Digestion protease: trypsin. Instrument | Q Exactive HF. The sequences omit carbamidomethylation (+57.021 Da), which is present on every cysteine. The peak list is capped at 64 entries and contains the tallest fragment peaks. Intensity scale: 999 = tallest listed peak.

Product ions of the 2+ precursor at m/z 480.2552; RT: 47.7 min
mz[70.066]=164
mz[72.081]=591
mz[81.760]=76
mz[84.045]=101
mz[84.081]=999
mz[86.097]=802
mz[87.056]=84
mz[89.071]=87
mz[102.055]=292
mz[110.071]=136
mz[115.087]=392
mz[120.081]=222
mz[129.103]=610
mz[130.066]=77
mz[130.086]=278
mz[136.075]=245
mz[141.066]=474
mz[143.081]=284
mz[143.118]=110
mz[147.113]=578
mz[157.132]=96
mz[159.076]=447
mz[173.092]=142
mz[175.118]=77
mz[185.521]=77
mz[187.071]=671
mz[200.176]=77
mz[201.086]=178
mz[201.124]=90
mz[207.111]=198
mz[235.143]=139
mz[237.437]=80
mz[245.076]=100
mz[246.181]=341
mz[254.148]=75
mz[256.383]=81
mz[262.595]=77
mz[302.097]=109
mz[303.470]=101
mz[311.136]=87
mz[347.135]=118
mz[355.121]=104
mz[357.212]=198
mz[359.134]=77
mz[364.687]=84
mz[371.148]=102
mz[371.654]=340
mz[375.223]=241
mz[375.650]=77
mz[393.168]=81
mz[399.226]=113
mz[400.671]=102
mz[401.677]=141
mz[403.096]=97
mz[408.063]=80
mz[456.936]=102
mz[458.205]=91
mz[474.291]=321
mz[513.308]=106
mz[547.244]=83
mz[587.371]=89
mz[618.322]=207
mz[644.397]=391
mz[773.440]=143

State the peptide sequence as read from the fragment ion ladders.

The 2+ precursor ion, m/z 480.2552, has neutral mass 958.496 Da.

Beginning at water plus a proton (19.018), read the y ions from the C-terminus:
y1 147.113: +128.095 = K
y2 246.181: +99.068 = V
y3 375.223: +129.042 = E
y4 474.291: +99.068 = V
y5 587.371: +113.080 = L/I
y6 644.397: +57.026 = G
y7 773.440: +129.043 = E
Interval from the last y ion to the full peptide (MH+): 186.06 = tentatively W, or A + D, or E + G, order unknown

These steps get as far as [186.06 Da]EGLVEVK, leaving the gaps open. Read L as L or I.

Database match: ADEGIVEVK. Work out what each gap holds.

The gap of 186.06 is AD, calculated 186.064.
Its calculated mass is 958.497 Da, and the precursor gives 958.496.

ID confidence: 99%
Peak identities: 147.113 (y1), 246.181 (y2), 375.223 (y3), 474.291 (y4), 587.371 (y5), 644.397 (y6), 773.440 (y7), 187.071 (b2), 129.103 (y1-H2O), 130.086 (y1-NH3), 357.212 (y3-H2O), 355.121 (b4-H2O), 159.076 (a2), 302.097 (internal DEG), 399.226 (internal EGIV), 72.081 (immonium V), 84.045 (immonium E-H2O), 84.081 (immonium K-NH3), 86.097 (immonium L/I), 102.055 (immonium E)